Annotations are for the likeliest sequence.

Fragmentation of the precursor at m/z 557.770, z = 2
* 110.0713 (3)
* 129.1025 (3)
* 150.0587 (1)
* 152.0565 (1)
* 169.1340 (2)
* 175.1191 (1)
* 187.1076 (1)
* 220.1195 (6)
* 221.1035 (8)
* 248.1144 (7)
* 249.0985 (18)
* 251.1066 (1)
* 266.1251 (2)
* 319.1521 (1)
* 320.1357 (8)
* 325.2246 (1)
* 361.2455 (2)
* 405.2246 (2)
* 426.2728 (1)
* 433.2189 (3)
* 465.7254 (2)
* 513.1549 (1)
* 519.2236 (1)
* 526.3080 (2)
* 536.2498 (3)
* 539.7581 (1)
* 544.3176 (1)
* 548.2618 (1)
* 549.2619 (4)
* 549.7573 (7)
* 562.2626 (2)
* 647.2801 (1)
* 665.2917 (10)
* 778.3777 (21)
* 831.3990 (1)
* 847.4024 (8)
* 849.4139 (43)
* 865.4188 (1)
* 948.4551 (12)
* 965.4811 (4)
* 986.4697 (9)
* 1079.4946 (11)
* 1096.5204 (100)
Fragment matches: 150.0587 is y1 +M, 251.1066 is y2 +T, 536.2498 is y4 +RE, 665.2917 is y5 +E, 778.3777 is y6 +L, 849.4139 is y7 +A, 986.4697 is y8 +H, 266.1251 is b2 +QH, 965.4811 is b8, 519.2236 is y4-NH3, 647.2801 is y5-H2O, 831.3990 is y7-H2O, 248.1144 is b2-H2O, 249.0985 is b2-NH3, 319.1521 is b3-H2O, 320.1357 is b3-NH3, 433.2189 is b4-NH3, 562.2626 is b5-NH3, 847.4024 is b7-NH3, 948.4551 is b8-NH3, 549.2619 is precursor-NH3++, 110.0713 is immonium H
Possible sequences:
#1 QHALERETM 99%
Mods: none; Formula: C45H75N15O16S; Matched intensity: 51%; Bond coverage: 7 of 8; Source protein: tRNA wybutosine-synthesizing protein 3 homolog (TYW3, Q6IPR3); Taxon: Homo sapiens; Precursor neutral mass: 1113.525 Da; Residues whose order the peaks leave open: R6-E7

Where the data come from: The sample derives from Homo sapiens. Sample conditions: material: primary tumor tissue (colon); clinical group: colorectal adenocarcinoma; extract: HLA class I peptides (W6/32 immunoprecipitation). Keep in mind that nobody digested this sample with a protease before measuring it. Instrument: Orbitrap Ascend.